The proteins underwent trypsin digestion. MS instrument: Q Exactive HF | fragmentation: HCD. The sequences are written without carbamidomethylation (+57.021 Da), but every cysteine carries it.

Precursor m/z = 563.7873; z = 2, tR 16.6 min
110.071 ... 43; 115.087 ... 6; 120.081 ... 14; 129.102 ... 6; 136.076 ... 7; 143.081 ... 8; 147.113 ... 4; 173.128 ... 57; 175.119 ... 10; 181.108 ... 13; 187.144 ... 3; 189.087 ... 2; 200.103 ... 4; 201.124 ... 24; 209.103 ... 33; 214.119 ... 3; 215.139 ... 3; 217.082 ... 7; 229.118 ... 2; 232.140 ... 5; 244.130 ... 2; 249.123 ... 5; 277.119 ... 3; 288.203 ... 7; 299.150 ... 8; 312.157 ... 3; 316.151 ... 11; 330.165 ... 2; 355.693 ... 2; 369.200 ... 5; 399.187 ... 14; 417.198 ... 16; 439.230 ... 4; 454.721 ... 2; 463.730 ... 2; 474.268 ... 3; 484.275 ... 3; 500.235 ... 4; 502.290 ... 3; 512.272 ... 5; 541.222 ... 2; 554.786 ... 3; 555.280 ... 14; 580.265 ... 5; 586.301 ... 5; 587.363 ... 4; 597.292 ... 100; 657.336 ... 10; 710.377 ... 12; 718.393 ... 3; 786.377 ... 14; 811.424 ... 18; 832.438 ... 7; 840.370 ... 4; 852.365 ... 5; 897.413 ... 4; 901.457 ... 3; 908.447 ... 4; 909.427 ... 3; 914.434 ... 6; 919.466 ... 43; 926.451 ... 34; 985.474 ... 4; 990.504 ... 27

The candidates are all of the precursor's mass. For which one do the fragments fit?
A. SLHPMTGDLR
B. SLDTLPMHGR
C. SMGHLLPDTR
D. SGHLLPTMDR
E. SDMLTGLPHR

The answer is B. Matched ions (b and y): 5 for A, 14 for B, 1 for C, 1 for D and 1 for E.

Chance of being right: 99%
Fragment matches: y(5) 597.292, a(2) 173.128, immonium H 110.071, y(8) 926.451, b(2) 201.124, y(7) 811.424, b(4) 417.198, b(4)-18 399.187, y(6) 710.377, b(3) 316.151, y(1) 175.119, y(5)(2+) 299.150, int(DT) 217.082, y(2) 232.140, b(5)-18 512.272, y(3) 369.200, y(5)-17 580.265, y(8)-18 908.447, y(4) 500.235, int(TL) 215.139, int(LDT-18) 312.157, y(8)-17 909.427, precursor-18(2+) 554.786, int(TL-28) 187.144, int(LD) 229.118, int(LDT) 330.165, int(DT-28) 189.087, y(6)(2+) 355.693, y(8)-18(2+) 454.721, y(8)(2+) 463.730
Probable co-eluting peptide: AAAQEAFYTR (2+), giving b(2) 143.081, b(3) 214.119, y(3) 439.230, y(4) 586.301, y(5) 657.336, y(6) 786.377, y(7) 914.434, y(8) 985.474